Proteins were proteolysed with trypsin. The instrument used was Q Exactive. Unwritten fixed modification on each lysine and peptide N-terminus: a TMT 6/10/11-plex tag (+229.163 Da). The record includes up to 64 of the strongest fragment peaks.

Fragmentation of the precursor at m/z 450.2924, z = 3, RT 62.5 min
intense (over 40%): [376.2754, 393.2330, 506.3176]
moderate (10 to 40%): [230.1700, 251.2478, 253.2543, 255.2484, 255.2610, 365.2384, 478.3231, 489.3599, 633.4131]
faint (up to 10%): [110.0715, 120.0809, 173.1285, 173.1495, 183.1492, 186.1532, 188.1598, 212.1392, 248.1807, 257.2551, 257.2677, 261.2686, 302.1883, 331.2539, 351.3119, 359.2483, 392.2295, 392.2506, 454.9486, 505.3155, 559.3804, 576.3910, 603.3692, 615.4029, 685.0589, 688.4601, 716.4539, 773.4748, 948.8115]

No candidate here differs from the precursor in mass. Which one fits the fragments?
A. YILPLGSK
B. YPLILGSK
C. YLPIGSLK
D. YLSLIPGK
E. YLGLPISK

YLPIGSLK, option C.

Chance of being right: 99%
Peak assignments:
| m/z | ion |
|---|---|
| 376.2754 | y1 +K |
| 489.3599 | y2 +L |
| 576.3910 | y3 +S |
| 633.4131 | y4 +G |
| 393.2330 | b1 +Y |
| 506.3176 | b2 +L |
| 603.3692 | b3 +P |
| 716.4539 | b4 +I |
| 773.4748 | b5 +G |
| 359.2483 | y1-NH3 |
| 615.4029 | y4-H2O |
| 365.2384 | a1 |
| 478.3231 | a2 |
| 688.4601 | a4 |
| 230.1700 | intact tag |